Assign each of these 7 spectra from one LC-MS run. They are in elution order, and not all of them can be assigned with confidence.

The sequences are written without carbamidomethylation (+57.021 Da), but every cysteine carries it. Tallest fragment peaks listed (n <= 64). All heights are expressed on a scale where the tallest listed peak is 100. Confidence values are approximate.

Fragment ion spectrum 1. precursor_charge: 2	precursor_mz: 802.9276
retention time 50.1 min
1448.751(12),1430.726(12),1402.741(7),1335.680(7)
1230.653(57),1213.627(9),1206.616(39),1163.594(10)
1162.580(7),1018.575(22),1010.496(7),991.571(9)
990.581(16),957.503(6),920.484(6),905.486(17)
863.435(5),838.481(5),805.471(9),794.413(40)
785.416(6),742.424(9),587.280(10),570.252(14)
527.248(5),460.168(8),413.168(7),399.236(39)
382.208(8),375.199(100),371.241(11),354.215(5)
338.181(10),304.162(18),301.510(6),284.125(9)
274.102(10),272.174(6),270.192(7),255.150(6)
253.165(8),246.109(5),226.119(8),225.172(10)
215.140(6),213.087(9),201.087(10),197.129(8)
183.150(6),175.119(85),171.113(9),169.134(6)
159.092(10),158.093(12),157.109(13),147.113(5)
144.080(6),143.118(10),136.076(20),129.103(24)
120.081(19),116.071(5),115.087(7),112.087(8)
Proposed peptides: {"RLEPVFYIPDAER": "99%"}
Peak identities:
1448.751(12) (y12+),1430.726(12) (b12+),1402.741(7) (a12+),1335.680(7) (unknown)
1230.653(57) (b10+),1213.627(9) (b10-NH3+),1206.616(39) (y10+),1163.594(10) (unknown)
1162.580(7) (unknown),1018.575(22) (b8+),1010.496(7) (y8+),991.571(9) (unknown)
990.581(16) (a8+),957.503(6) (unknown),920.484(6) (unknown),905.486(17) (b7+)
863.435(5) (y7+),838.481(5) (unknown),805.471(9) (unknown),794.413(40) (p-NH3++)
785.416(6) (unknown),742.424(9) (b6+),587.280(10) (y5+),570.252(14) (y5-NH3+)
527.248(5) (unknown),460.168(8) (unknown),413.168(7) (internal PDAE),399.236(39) (b3+)
382.208(8) (b3-NH3+),375.199(100) (y3+),371.241(11) (a3+),354.215(5) (unknown)
338.181(10) (unknown),304.162(18) (y2+),301.510(6) (unknown),284.125(9) (internal PDA)
274.102(10) (unknown),272.174(6) (unknown),270.192(7) (b2+),255.150(6) (unknown)
253.165(8) (b2-NH3+),246.109(5) (unknown),226.119(8) (unknown),225.172(10) (unknown)
215.140(6) (unknown),213.087(9) (internal PD),201.087(10) (internal AE),197.129(8) (internal PV)
183.150(6) (unknown),175.119(85) (y1+),171.113(9) (unknown),169.134(6) (internal PV-CO)
159.092(10) (unknown),158.093(12) (y1-NH3+),157.109(13) (y1-H2O+),147.113(5) (unknown)
144.080(6) (unknown),143.118(10) (unknown),136.076(20) (Y immonium),129.103(24) (unknown)
120.081(19) (F immonium),116.071(5) (unknown),115.087(7) (unknown),112.087(8) (R-NH3 immonium)

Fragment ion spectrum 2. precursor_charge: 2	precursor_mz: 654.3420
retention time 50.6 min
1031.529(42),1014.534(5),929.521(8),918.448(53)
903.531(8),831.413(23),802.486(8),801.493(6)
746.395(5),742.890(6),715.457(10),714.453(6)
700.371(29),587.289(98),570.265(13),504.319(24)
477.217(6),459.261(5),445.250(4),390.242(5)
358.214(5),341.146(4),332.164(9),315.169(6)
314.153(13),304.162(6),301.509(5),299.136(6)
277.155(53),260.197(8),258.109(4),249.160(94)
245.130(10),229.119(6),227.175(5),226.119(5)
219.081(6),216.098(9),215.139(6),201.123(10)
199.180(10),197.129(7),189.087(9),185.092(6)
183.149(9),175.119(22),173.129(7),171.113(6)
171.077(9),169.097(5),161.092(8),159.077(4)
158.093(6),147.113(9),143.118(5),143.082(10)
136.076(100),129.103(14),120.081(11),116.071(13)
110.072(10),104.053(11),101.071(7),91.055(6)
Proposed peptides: {"YLLSMLPSNNR": "99%"}
Peak identities:
1031.529(42) (y9+),1014.534(5) (unknown),929.521(8) (unknown),918.448(53) (y8+)
903.531(8) (unknown),831.413(23) (y7+),802.486(8) (unknown),801.493(6) (unknown)
746.395(5) (unknown),742.890(6) (unknown),715.457(10) (unknown),714.453(6) (unknown)
700.371(29) (y6+),587.289(98) (y5+),570.265(13) (y5-NH3+),504.319(24) (unknown)
477.217(6) (unknown),459.261(5) (b4-H2O+),445.250(4) (internal LLSM),390.242(5) (b3+)
358.214(5) (unknown),341.146(4) (unknown),332.164(9) (internal LSM),315.169(6) (unknown)
314.153(13) (internal LSM-H2O),304.162(6) (unknown),301.509(5) (unknown),299.136(6) (internal PSN)
277.155(53) (b2+),260.197(8) (unknown),258.109(4) (unknown),249.160(94) (a2+)
245.130(10) (internal ML),229.119(6) (unknown),227.175(5) (internal LL),226.119(5) (unknown)
219.081(6) (internal SM),216.098(9) (unknown),215.139(6) (unknown),201.123(10) (internal LS)
199.180(10) (internal LL-CO),197.129(7) (unknown),189.087(9) (unknown),185.092(6) (internal PS)
183.149(9) (unknown),175.119(22) (y1+),173.129(7) (internal LS-CO),171.113(6) (unknown)
171.077(9) (unknown),169.097(5) (unknown),161.092(8) (unknown),159.077(4) (unknown)
158.093(6) (y1-NH3+),147.113(9) (unknown),143.118(5) (unknown),143.082(10) (unknown)
136.076(100) (Y immonium),129.103(14) (unknown),120.081(11) (unknown),116.071(13) (unknown)
110.072(10) (unknown),104.053(11) (M immonium),101.071(7) (unknown),91.055(6) (unknown)

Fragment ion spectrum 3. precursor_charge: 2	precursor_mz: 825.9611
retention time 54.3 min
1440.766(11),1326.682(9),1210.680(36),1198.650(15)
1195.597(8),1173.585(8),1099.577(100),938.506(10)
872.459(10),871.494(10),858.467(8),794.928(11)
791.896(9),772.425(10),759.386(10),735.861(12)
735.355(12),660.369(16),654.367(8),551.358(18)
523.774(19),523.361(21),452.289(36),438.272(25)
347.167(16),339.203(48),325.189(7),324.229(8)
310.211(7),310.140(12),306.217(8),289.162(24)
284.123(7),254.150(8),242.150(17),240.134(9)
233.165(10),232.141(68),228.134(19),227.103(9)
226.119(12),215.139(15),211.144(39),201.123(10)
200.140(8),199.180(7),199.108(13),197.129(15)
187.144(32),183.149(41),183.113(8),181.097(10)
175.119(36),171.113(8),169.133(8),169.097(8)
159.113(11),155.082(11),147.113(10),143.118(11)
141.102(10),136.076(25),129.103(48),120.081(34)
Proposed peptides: {"LPIQVPAGVDVTIDGR with an M+1 precursor": "80%", "something else": "20%"}
Peak identities:
1440.766(11) (unknown),1326.682(9) (unknown),1210.680(36) (unknown),1198.650(15) (y12+)
1195.597(8) (unknown),1173.585(8) (unknown),1099.577(100) (y11+),938.506(10) (unknown)
872.459(10) (unknown),871.494(10) (unknown),858.467(8) (unknown),794.928(11) (unknown)
791.896(9) (unknown),772.425(10) (unknown),759.386(10) (unknown),735.861(12) (unknown)
735.355(12) (unknown),660.369(16) (y6+),654.367(8) (unknown),551.358(18) (b5+)
523.774(19) (unknown),523.361(21) (a5+),452.289(36) (b4+),438.272(25) (internal PIQV)
347.167(16) (y3+),339.203(48) (internal PIQ),325.189(7) (internal QVP),324.229(8) (b3+)
310.211(7) (unknown),310.140(12) (unknown),306.217(8) (b3-H2O+),289.162(24) (unknown)
284.123(7) (unknown),254.150(8) (unknown),242.150(17) (unknown),240.134(9) (unknown)
233.165(10) (unknown),232.141(68) (y2+),228.134(19) (internal AGV),227.103(9) (unknown)
226.119(12) (internal PAG),215.139(15) (unknown),211.144(39) (b2+),201.123(10) (unknown)
200.140(8) (unknown),199.180(7) (unknown),199.108(13) (unknown),197.129(15) (unknown)
187.144(32) (unknown),183.149(41) (a2+),183.113(8) (unknown),181.097(10) (unknown)
175.119(36) (y1+),171.113(8) (unknown),169.133(8) (unknown),169.097(8) (unknown)
159.113(11) (unknown),155.082(11) (unknown),147.113(10) (unknown),143.118(11) (unknown)
141.102(10) (unknown),136.076(25) (unknown),129.103(48) (unknown),120.081(34) (unknown)

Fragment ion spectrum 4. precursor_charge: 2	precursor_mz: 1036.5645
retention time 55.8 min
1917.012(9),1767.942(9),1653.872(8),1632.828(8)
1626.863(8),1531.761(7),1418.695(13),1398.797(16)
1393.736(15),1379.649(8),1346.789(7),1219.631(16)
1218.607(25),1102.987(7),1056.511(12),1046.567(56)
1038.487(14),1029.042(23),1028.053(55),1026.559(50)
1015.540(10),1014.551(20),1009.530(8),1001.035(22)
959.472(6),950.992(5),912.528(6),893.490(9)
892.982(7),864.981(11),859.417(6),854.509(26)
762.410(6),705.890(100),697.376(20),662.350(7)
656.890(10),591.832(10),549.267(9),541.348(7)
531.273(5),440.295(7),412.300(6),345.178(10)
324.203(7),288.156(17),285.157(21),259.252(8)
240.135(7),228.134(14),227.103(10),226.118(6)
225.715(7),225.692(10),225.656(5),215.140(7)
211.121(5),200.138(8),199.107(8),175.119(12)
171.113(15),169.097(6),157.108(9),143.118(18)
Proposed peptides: {"RAIVTLAEGDRIDIFGGPTA": "99%"}
Peak identities:
1917.012(9) (unknown),1767.942(9) (b17-NH3+),1653.872(8) (unknown),1632.828(8) (y16+)
1626.863(8) (unknown),1531.761(7) (y15+),1418.695(13) (y14+),1398.797(16) (unknown)
1393.736(15) (b13-NH3+),1379.649(8) (unknown),1346.789(7) (unknown),1219.631(16) (unknown)
1218.607(25) (y12+),1102.987(7) (unknown),1056.511(12) (unknown),1046.567(56) (y10+)
1038.487(14) (unknown),1029.042(23) (unknown),1028.053(55) (p-NH3++),1026.559(50) (b10+)
1015.540(10) (unknown),1014.551(20) (unknown),1009.530(8) (b10-NH3+),1001.035(22) (unknown)
959.472(6) (unknown),950.992(5) (unknown),912.528(6) (unknown),893.490(9) (b17++ isotope)
892.982(7) (b17++),864.981(11) (unknown),859.417(6) (unknown),854.509(26) (b8+)
762.410(6) (unknown),705.890(100) (b13++),697.376(20) (b13-NH3++),662.350(7) (y7+)
656.890(10) (unknown),591.832(10) (b11++),549.267(9) (y6+),541.348(7) (b5+)
531.273(5) (unknown),440.295(7) (b4+),412.300(6) (unknown),345.178(10) (y4+)
324.203(7) (b3-NH3+),288.156(17) (y3+),285.157(21) (unknown),259.252(8) (unknown)
240.135(7) (unknown),228.134(14) (unknown),227.103(10) (unknown),226.118(6) (unknown)
225.715(7) (unknown),225.692(10) (unknown),225.656(5) (unknown),215.140(7) (internal TL)
211.121(5) (b2-NH3+),200.138(8) (unknown),199.107(8) (internal PT),175.119(12) (unknown)
171.113(15) (internal PT-CO),169.097(6) (unknown),157.108(9) (unknown),143.118(18) (unknown)

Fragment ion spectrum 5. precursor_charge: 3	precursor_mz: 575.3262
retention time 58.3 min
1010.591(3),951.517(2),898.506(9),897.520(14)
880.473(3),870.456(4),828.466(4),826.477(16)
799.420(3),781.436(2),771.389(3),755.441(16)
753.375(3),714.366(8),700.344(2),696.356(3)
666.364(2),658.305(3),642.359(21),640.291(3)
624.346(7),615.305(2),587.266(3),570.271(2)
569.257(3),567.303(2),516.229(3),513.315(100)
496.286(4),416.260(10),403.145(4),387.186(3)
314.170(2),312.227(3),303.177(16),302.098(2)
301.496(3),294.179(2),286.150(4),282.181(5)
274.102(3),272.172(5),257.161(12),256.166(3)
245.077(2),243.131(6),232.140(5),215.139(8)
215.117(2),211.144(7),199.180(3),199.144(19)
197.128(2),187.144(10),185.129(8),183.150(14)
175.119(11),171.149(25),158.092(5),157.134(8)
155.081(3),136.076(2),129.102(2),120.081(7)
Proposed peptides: {"VVLTGDELAALEPIAGR": "99%"}
Peak identities:
1010.591(3) (y10+),951.517(2) (b10-H2O+),898.506(9) (unknown),897.520(14) (y9+)
880.473(3) (b9-H2O+),870.456(4) (unknown),828.466(4) (unknown),826.477(16) (y8+)
799.420(3) (unknown),781.436(2) (unknown),771.389(3) (unknown),755.441(16) (y7+)
753.375(3) (unknown),714.366(8) (b7+),700.344(2) (unknown),696.356(3) (b7-H2O+)
666.364(2) (unknown),658.305(3) (unknown),642.359(21) (y6+),640.291(3) (unknown)
624.346(7) (y6-H2O+),615.305(2) (unknown),587.266(3) (unknown),570.271(2) (unknown)
569.257(3) (unknown),567.303(2) (unknown),516.229(3) (unknown),513.315(100) (y5+)
496.286(4) (y5-NH3+),416.260(10) (y4+),403.145(4) (internal TGDE),387.186(3) (internal LTGD)
314.170(2) (internal ELA),312.227(3) (b3+),303.177(16) (y3+),302.098(2) (internal GDE)
301.496(3) (unknown),294.179(2) (unknown),286.150(4) (y3-NH3+),282.181(5) (internal PIA)
274.102(3) (internal TGD),272.172(5) (unknown),257.161(12) (y5++),256.166(3) (internal LAA)
245.077(2) (internal DE),243.131(6) (unknown),232.140(5) (y2+),215.139(8) (internal LT)
215.117(2) (y2-NH3+),211.144(7) (internal PI),199.180(3) (unknown),199.144(19) (b2+)
197.128(2) (internal LT-H2O),187.144(10) (internal LT-CO),185.129(8) (internal LA),183.150(14) (internal PI-CO)
175.119(11) (y1+),171.149(25) (a2+),158.092(5) (y1-NH3+),157.134(8) (internal LA-CO)
155.081(3) (unknown),136.076(2) (unknown),129.102(2) (unknown),120.081(7) (unknown)

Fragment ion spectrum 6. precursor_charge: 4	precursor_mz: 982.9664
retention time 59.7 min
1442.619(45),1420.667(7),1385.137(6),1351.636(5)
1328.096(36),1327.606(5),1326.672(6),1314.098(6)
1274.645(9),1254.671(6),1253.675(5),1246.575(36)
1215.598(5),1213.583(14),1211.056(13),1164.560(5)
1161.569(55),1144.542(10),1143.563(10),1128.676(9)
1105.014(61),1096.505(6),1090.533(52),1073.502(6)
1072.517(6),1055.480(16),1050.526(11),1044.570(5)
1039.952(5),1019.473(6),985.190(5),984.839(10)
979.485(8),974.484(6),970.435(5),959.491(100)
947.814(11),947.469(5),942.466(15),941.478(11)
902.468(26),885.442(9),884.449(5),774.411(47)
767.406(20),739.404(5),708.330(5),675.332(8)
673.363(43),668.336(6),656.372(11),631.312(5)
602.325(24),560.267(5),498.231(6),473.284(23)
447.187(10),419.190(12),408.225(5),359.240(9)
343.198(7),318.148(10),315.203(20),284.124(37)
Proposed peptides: {"TAAVAESEGSTWHDPREDGLVPDAYIAMGQTAENLAR": "99%"}
Peak identities:
1442.619(45) (b14+),1420.667(7) (unknown),1385.137(6) (unknown),1351.636(5) (unknown)
1328.096(36) (b25++),1327.606(5) (unknown),1326.672(6) (unknown),1314.098(6) (unknown)
1274.645(9) (y12+),1254.671(6) (unknown),1253.675(5) (unknown),1246.575(36) (b24++)
1215.598(5) (unknown),1213.583(14) (unknown),1211.056(13) (b23++),1164.560(5) (unknown)
1161.569(55) (y11+),1144.542(10) (y11-NH3+),1143.563(10) (y11-H2O+),1128.676(9) (unknown)
1105.014(61) (b21++),1096.505(6) (b21-NH3++),1090.533(52) (y10+),1073.502(6) (y10-NH3+)
1072.517(6) (y10-H2O+),1055.480(16) (b20++),1050.526(11) (unknown),1044.570(5) (unknown)
1039.952(5) (unknown),1019.473(6) (unknown),985.190(5) (unknown),984.839(10) (unknown)
979.485(8) (unknown),974.484(6) (unknown),970.435(5) (b18++),959.491(100) (y9+)
947.814(11) (unknown),947.469(5) (unknown),942.466(15) (y9-NH3+),941.478(11) (y9-H2O+)
902.468(26) (y8+),885.442(9) (y8-NH3+),884.449(5) (unknown),774.411(47) (y7+)
767.406(20) (unknown),739.404(5) (unknown),708.330(5) (unknown),675.332(8) (unknown)
673.363(43) (y6+),668.336(6) (internal PREDGL),656.372(11) (unknown),631.312(5) (internal PDAYIA)
602.325(24) (y5+),560.267(5) (unknown),498.231(6) (internal DPRE),473.284(23) (y4+)
447.187(10) (internal PDAY),419.190(12) (unknown),408.225(5) (unknown),359.240(9) (y3+)
343.198(7) (b4+),318.148(10) (unknown),315.203(20) (a4+),284.124(37) (internal PDA)

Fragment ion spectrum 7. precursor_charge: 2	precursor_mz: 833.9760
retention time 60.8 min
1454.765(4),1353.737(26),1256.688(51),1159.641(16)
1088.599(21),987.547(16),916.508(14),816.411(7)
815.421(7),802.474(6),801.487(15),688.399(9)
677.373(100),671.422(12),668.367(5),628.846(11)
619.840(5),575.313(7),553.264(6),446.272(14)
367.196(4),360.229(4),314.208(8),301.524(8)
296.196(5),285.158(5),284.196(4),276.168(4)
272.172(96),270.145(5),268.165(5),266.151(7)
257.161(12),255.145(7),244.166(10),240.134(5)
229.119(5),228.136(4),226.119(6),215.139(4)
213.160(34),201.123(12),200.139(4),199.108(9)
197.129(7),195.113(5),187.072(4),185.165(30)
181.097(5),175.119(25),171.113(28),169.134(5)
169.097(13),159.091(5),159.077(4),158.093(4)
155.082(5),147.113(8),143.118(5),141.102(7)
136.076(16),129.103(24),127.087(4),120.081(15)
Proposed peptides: {"LVTPPATADLLEGITR": "99%"}
Peak identities:
1454.765(4) (unknown),1353.737(26) (y13+),1256.688(51) (y12+),1159.641(16) (y11+)
1088.599(21) (y10+),987.547(16) (y9+),916.508(14) (y8+),816.411(7) (unknown)
815.421(7) (unknown),802.474(6) (unknown),801.487(15) (y7+),688.399(9) (y6+)
677.373(100) (y13++),671.422(12) (unknown),668.367(5) (y13-H2O++),628.846(11) (y12++)
619.840(5) (y12-H2O++),575.313(7) (y5+),553.264(6) (internal PPATAD),446.272(14) (y4+)
367.196(4) (internal TPPA),360.229(4) (unknown),314.208(8) (b3+),301.524(8) (unknown)
296.196(5) (b3-H2O+),285.158(5) (unknown),284.196(4) (unknown),276.168(4) (y2+)
272.172(96) (unknown),270.145(5) (internal PAT),268.165(5) (unknown),266.151(7) (internal PPA)
257.161(12) (unknown),255.145(7) (unknown),244.166(10) (unknown),240.134(5) (unknown)
229.119(5) (internal DL),228.136(4) (unknown),226.119(6) (unknown),215.139(4) (internal IT)
213.160(34) (b2+),201.123(12) (internal VT),200.139(4) (unknown),199.108(9) (internal TP)
197.129(7) (internal IT-H2O),195.113(5) (internal PP),187.072(4) (internal AD),185.165(30) (a2+)
181.097(5) (internal TP-H2O),175.119(25) (y1+),171.113(28) (internal GI),169.134(5) (unknown)
169.097(13) (internal PA),159.091(5) (unknown),159.077(4) (internal AD-CO),158.093(4) (y1-NH3+)
155.082(5) (unknown),147.113(8) (unknown),143.118(5) (internal GI-CO),141.102(7) (internal PA-CO)
136.076(16) (unknown),129.103(24) (unknown),127.087(4) (unknown),120.081(15) (unknown)

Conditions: Sampled organism(s): Streptomyces peucetius subsp. caesius. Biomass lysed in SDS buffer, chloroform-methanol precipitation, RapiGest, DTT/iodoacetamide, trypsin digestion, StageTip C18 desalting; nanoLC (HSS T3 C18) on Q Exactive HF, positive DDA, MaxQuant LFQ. The peptides come from proteins digested with trypsin. Run on Q Exactive HF, fragmented with HCD.